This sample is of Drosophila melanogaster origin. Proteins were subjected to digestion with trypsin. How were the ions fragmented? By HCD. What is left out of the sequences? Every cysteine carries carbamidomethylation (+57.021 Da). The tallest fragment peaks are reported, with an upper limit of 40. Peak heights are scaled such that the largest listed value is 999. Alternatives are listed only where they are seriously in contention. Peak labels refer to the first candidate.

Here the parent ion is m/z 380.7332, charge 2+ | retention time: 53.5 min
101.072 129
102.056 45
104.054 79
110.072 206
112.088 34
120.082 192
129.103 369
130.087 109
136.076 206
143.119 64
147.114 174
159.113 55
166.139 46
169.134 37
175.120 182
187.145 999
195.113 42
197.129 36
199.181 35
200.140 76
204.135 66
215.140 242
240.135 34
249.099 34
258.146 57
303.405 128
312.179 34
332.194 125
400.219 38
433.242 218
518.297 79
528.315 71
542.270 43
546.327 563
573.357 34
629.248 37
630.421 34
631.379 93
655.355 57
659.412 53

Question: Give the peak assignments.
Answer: {"187.15": "a2+", "546.33": "y5+", "129.10": "y1-H2O+", "215.14": "b2+", "433.24": "y4+", "147.11": "y1+", "101.07": "imm. Q", "332.19": "y3+", "130.09": "y1-NH3+", "528.32": "y5-H2O+", "258.15": "y2-NH3+", "659.41": "y6+", "400.22": "LTGQ internal", "197.13": "b2-H2O+"}

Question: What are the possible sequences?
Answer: {"TLLTGQK": "secure"}

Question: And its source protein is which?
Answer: GH07914p (BG:DS00941.11, Q961T9), residues 128 to 134.

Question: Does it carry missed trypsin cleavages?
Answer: No missed sites.